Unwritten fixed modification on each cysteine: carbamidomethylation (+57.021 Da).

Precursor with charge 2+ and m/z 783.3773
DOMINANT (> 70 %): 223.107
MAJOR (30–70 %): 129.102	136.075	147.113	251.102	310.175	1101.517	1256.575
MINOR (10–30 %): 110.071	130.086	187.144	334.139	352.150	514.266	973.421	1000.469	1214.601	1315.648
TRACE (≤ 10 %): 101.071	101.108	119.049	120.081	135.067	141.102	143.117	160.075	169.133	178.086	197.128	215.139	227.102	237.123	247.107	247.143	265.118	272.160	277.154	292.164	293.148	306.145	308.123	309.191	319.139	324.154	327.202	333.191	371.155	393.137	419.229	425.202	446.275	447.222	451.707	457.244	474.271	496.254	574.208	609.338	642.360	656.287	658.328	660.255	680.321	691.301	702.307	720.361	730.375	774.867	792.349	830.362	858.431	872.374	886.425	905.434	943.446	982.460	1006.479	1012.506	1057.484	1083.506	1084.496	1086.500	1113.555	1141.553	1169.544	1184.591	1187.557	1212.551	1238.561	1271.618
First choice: no peptide assigned

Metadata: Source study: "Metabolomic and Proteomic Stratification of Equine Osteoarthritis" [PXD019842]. Taxonomy: Equus caballus. Sample details: material: synovial fluid; extract: ProteoMiner depleted. Protease for the digest: trypsin. The experiment used Q Exactive as its mass spectrometer.